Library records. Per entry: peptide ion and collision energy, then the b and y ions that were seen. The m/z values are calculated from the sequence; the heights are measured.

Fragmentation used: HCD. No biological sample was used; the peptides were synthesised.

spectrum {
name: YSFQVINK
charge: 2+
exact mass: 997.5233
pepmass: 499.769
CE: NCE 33
Ion m/z | Relative intensity | Ion
---: | ---: | ---:
835.467 | 1.000 | y7
261.156 | 0.980 | y2
147.113 | 0.950 | y1
748.435 | 0.850 | y6
374.240 | 0.730 | y3
473.308 | 0.690 | y4
601.367 | 0.560 | y5
251.103 | 0.380 | b2
526.230 | 0.070 | b4
374.721 | 0.060 | y6 2+
}

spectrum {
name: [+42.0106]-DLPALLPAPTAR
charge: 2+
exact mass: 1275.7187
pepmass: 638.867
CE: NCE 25
Ion m/z | Relative intensity | Ion
---: | ---: | ---:
612.346 | 1.000 | y6
552.303 | 0.370 | b5
439.219 | 0.350 | b4
503.806 | 0.330 | y10 2+
725.430 | 0.230 | y7
368.182 | 0.100 | b3
838.515 | 0.080 | y8
665.387 | 0.070 | b6
560.348 | 0.040 | y11 2+
909.552 | 0.040 | y9
1006.604 | 0.040 | y10
444.257 | 0.030 | y4
271.129 | 0.020 | b2
}

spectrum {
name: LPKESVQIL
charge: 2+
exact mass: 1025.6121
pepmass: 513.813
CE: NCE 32
Ion m/z | Relative intensity | Ion
---: | ---: | ---:
782.441 | 1.000 | b7
245.186 | 0.260 | y2
132.102 | 0.220 | y1
654.382 | 0.220 | b6
391.724 | 0.190 | b7 2+
895.525 | 0.140 | b8
913.535 | 0.110 | y8
211.144 | 0.050 | b2
468.282 | 0.050 | b4
555.314 | 0.050 | b5
816.483 | 0.050 | y7
457.271 | 0.040 | y8 2+
339.239 | 0.030 | b3
327.695 | 0.020 | b6 2+
373.245 | 0.020 | y3
448.266 | 0.020 | b8 2+
}

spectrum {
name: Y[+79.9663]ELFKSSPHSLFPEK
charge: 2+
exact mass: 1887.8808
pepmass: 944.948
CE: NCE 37
Ion m/z | Relative intensity | Ion
---: | ---: | ---:
373.208 | 1.000 | y3
373.080 | 0.940 | b2
486.164 | 0.270 | b3
520.277 | 0.260 | y4
147.113 | 0.200 | y1
1128.568 | 0.190 | y10
585.255 | 0.170 | b9 2+
954.504 | 0.170 | y8
276.155 | 0.130 | y2
1256.663 | 0.130 | y11
720.393 | 0.110 | y6
857.452 | 0.080 | y7
1041.536 | 0.070 | y9
1369.619 | 0.060 | b11
633.232 | 0.050 | b4
633.361 | 0.050 | y5
702.370 | 0.050 | y12 2+
935.391 | 0.050 | b7
1403.732 | 0.050 | y12
1516.687 | 0.040 | b12
}

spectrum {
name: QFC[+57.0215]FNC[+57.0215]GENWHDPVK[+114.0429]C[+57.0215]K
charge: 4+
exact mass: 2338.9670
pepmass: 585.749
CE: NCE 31
Ion m/z | Relative intensity | Ion
---: | ---: | ---:
742.341 | 1.000 | y11 2+
745.403 | 0.720 | y5
549.281 | 0.470 | y3
649.309 | 0.460 | y9 2+
307.143 | 0.400 | y2
822.356 | 0.350 | y12 2+
436.165 | 0.340 | b3
713.830 | 0.320 | y10 2+
592.287 | 0.270 | y8 2+
860.429 | 0.260 | y6
147.113 | 0.230 | y1
373.205 | 0.200 | y5 2+
997.488 | 0.190 | y7
499.248 | 0.170 | y7 2+
276.134 | 0.130 | b2
648.350 | 0.130 | y4
697.276 | 0.100 | b5
583.233 | 0.090 | b4
548.573 | 0.080 | y12 3+
}

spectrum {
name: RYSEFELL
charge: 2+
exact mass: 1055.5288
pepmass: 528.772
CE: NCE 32
Ion m/z | Relative intensity | Ion
---: | ---: | ---:
812.357 | 1.000 | b6
683.315 | 0.210 | b5
925.441 | 0.210 | b7
132.102 | 0.180 | y1
536.246 | 0.180 | b4
245.186 | 0.130 | y2
}

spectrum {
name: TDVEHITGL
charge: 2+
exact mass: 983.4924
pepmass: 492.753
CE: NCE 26
Ion m/z | Relative intensity | Ion
---: | ---: | ---:
768.425 | 1.000 | y7
217.082 | 0.930 | b2
189.123 | 0.700 | y2
796.384 | 0.510 | b7
695.336 | 0.410 | b6
669.357 | 0.370 | y6
132.102 | 0.360 | y1
883.452 | 0.360 | y8
853.405 | 0.340 | b8
582.252 | 0.270 | b5
290.171 | 0.210 | y3
540.314 | 0.170 | y5
316.150 | 0.090 | b3
384.716 | 0.080 | y7 2+
398.695 | 0.080 | b7 2+
427.206 | 0.080 | b8 2+
403.255 | 0.040 | y4
348.172 | 0.030 | b6 2+
442.230 | 0.020 | y8 2+
445.193 | 0.020 | b4
}

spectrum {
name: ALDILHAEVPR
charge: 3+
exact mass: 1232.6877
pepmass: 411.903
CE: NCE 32
Ion m/z | Relative intensity | Ion
---: | ---: | ---:
354.693 | 1.000 | y6 2+
571.320 | 1.000 | y5
708.379 | 0.670 | y6
525.291 | 0.330 | y9 2+
500.283 | 0.290 | y4
411.235 | 0.260 | y7 2+
821.463 | 0.210 | y7
371.240 | 0.200 | y3
185.128 | 0.150 | b2
272.172 | 0.140 | y2
467.777 | 0.070 | y8 2+
175.119 | 0.060 | y1
581.833 | 0.050 | y10 2+
300.155 | 0.040 | b3
934.547 | 0.010 | y8
}

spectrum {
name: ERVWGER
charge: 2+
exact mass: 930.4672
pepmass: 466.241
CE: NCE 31
Ion m/z | Relative intensity | Ion
---: | ---: | ---:
401.720 | 1.000 | y6 2+
175.119 | 0.670 | y1
646.331 | 0.500 | y5
547.262 | 0.480 | y4
757.363 | 0.380 | b6
361.183 | 0.310 | y3
286.151 | 0.190 | b2
628.320 | 0.160 | b5
571.299 | 0.120 | b4
385.219 | 0.050 | b3
304.162 | 0.030 | y2
323.669 | 0.020 | y5 2+
274.135 | 0.010 | y4 2+
}

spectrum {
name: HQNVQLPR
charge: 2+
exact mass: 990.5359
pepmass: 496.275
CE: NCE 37
Ion m/z | Relative intensity | Ion
---: | ---: | ---:
726.426 | 1.000 | y6
854.484 | 1.000 | y7
266.125 | 0.320 | b2
272.172 | 0.300 | y2
612.383 | 0.240 | y5
513.314 | 0.180 | y4
175.119 | 0.140 | y1
385.256 | 0.130 | y3
380.168 | 0.070 | b3
607.295 | 0.070 | b5
720.379 | 0.040 | b6
}

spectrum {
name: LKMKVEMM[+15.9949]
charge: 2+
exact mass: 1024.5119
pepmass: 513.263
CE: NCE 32
Ion m/z | Relative intensity | Ion
---: | ---: | ---:
166.053 | 1.000 | y1
784.340 | 0.890 | y6
456.721 | 0.290 | y7 2+
297.094 | 0.270 | y2
653.300 | 0.220 | y5
242.186 | 0.200 | b2
912.435 | 0.160 | y7
373.227 | 0.080 | b3
525.205 | 0.080 | y4
729.433 | 0.080 | b6
426.136 | 0.070 | y3
860.473 | 0.060 | b7
501.322 | 0.040 | b4
430.740 | 0.020 | b7 2+
}

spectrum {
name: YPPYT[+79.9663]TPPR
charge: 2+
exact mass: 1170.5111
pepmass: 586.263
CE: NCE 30
Ion m/z | Relative intensity | Ion
---: | ---: | ---:
504.731 | 1.000 | y8 2+
911.402 | 0.530 | y7
261.123 | 0.330 | b2
369.224 | 0.230 | y3
470.272 | 0.150 | y4
456.205 | 0.110 | y7 2+
175.119 | 0.060 | y1
358.176 | 0.040 | b3
272.172 | 0.030 | y2
521.239 | 0.030 | b4
}

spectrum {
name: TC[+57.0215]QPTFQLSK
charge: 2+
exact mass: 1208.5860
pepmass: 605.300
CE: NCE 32
Ion m/z | Relative intensity | Ion
---: | ---: | ---:
820.456 | 1.000 | y7
262.086 | 0.480 | b2
234.145 | 0.100 | y2
622.356 | 0.100 | y5
948.515 | 0.100 | y8
723.404 | 0.090 | y6
347.229 | 0.080 | y3
390.144 | 0.080 | b3
475.287 | 0.080 | y4
147.113 | 0.040 | y1
410.732 | 0.030 | y7 2+
554.776 | 0.020 | y9 2+
}

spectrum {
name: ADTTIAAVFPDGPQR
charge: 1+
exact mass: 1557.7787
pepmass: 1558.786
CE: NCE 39
Ion m/z | Relative intensity | Ion
---: | ---: | ---:
457.252 | 1.000 | y4
175.119 | 0.130 | y1
400.230 | 0.040 | y3
1372.722 | 0.040 | y13
389.167 | 0.030 | b4
573.288 | 0.030 | b6
669.331 | 0.030 | y6
288.119 | 0.020 | b3
502.251 | 0.020 | b5
644.325 | 0.020 | b7
816.400 | 0.020 | y7
187.071 | 0.010 | b2
}